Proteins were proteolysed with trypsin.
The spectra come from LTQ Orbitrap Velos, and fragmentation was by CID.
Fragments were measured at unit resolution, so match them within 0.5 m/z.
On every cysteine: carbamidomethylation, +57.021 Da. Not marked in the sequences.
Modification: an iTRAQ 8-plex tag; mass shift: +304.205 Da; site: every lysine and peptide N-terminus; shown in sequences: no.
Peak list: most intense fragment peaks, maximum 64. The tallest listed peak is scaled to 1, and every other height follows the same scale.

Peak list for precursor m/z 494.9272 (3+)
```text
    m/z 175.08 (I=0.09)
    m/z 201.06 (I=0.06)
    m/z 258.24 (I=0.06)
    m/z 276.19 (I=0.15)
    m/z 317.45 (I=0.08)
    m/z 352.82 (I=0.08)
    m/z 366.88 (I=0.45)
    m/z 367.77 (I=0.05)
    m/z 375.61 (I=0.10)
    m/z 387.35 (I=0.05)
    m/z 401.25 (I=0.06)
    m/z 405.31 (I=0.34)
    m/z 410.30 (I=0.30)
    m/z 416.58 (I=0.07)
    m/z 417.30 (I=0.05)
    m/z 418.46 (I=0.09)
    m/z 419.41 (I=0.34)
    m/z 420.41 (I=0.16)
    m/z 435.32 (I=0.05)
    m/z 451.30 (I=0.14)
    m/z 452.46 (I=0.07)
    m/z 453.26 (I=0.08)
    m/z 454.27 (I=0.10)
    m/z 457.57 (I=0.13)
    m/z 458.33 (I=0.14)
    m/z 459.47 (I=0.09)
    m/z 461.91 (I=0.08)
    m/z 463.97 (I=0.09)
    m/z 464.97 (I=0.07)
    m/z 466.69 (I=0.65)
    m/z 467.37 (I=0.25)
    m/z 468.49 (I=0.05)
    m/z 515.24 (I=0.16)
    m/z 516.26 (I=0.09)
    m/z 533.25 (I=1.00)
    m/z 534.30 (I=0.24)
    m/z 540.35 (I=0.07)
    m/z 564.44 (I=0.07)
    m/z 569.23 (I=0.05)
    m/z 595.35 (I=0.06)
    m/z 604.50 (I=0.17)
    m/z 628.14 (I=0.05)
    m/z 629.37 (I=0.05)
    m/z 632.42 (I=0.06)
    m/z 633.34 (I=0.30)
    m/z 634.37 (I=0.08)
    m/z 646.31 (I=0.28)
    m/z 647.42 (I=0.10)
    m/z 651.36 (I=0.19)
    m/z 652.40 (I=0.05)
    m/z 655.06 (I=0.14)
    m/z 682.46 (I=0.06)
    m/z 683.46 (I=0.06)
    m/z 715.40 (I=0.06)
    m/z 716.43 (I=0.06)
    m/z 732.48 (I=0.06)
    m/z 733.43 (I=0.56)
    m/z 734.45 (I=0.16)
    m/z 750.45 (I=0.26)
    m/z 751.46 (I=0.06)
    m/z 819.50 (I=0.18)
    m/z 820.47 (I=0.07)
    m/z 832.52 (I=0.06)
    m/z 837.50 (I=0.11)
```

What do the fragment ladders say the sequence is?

Precursor m/z 494.9272 at 3+ works out to 1481.760 Da neutral mass.

Reading from the C-terminal end, the y series starts at water plus a proton (19.018):
y1 175.08: +156.06 = R
y2 276.19: +101.11 = T
y3 405.31: +129.12 = E
y4 533.25: +127.94 = Q
y5 646.31: +113.06 = L/I
y6 733.43: +87.12 = S
y7 832.52: +99.09 = V
Mass difference, last y ion to MH+: 650.25 = possibly C(+57.02) + W, after taking off the terminal +304.21

b series, read from the N-terminus, starting from a proton (1.007):
b ion 564.44: +563.43 = possibly C(+57.02) + V, or M + Q, after taking off the terminal +304.21
b ion 651.36: +86.92 = S
b ion 750.45: +99.09 = V
b ion 837.50: +87.05 = S

Sequence with mass gaps: (563.43 Da)SVSLQETR. L stands for leucine or isoleucine, which have the same mass.

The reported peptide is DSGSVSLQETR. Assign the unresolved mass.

- (+304.21)-DSG: calculated 563.286, observed 563.43
Its calculated mass is 1481.763 Da, and the precursor gives 1481.760.

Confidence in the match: secure, 99%
Fragment assignments: y4 (533.25); y6 (733.43); b5-H2O 2+ (366.88); y3 (405.31); b6 2+ (419.41); b6-H2O 2+ (410.30); b4-H2O (633.34); y5 (646.31); b5 (750.45); y4 isotope (534.30); b4 (651.36); b6-H2O (819.50); b9 2+ (604.50); y6 isotope (734.45); y4-H2O (515.24); y2 (276.19); b10 2+ (655.06); y8-H2O 2+ (451.30); b6 (837.50); b5 2+ (375.61); y5 isotope (647.42); y1 (175.08); b4-H2O isotope (634.37); b3 (564.44); b6-H2O isotope (820.47); y6-NH3 (716.43); b5 isotope (751.46); y2-H2O (258.24); y6-H2O (715.40); y7 (832.52); b9-H2O 2+ (595.35); y5-NH3 (629.37); b4 isotope (652.40)